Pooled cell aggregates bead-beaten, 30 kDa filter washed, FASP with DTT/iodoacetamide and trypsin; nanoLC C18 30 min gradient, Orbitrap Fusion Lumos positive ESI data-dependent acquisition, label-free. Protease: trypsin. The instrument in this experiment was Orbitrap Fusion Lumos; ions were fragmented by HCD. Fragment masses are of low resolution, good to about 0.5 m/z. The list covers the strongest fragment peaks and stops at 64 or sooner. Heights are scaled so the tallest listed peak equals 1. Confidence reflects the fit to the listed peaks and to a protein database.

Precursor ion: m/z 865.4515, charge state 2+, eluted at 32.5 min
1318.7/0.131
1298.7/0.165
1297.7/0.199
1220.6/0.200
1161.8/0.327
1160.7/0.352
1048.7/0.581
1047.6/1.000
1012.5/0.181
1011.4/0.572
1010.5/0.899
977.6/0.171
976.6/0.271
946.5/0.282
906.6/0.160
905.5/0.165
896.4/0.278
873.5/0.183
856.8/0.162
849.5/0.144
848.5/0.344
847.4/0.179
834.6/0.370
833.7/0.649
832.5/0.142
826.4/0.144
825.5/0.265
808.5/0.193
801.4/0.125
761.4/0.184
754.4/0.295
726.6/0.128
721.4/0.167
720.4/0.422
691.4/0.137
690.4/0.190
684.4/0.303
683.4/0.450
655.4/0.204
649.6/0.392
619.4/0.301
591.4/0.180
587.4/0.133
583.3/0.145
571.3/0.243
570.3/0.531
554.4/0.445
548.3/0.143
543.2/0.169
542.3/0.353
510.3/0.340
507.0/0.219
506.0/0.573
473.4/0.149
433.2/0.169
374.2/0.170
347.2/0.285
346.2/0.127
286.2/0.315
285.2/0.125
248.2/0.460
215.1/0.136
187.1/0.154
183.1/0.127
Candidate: DVAM(ox)HIAAANPLYVTK, probability 0.99
Calculated monoisotopic mass: 1728.8869 Da
Precursor mass error: +0.9 ppm
Explained intensity: 66%
Bonds covered: 13 of 15
Measured neutral mass: 1728.888 Da
Fragment annotation: 187.1 = a2+ | 215.1 = b2+ | 248.2 = y2+ | 286.2 = b3+ | 347.2 = y3+ | 433.2 = b4+ | 506.0 = b10++ | 510.3 = y4+ | 542.3 = a5+ | 554.4 = b11++ | 570.3 = b5+ | 571.3 = b5+ isotope | 649.6 = y12++ | 655.4 = a6+ | 683.4 = b6+ | 720.4 = y6+ | 721.4 = y6+ isotope | 754.4 = b7+ | 825.5 = b8+ | 826.4 = b8+ isotope | 856.8 = parent-H2O++ | 896.4 = b9+ | 905.5 = y8+ | 976.6 = y9+ | 977.6 = y9+ isotope | 1010.5 = b10+ | 1011.4 = b10+ isotope | 1047.6 = y10+ | 1048.7 = y10+ isotope | 1160.7 = y11+ | 1161.8 = y11+ isotope | 1220.6 = b12+ | 1297.7 = y12+ | 1298.7 = y12+ isotope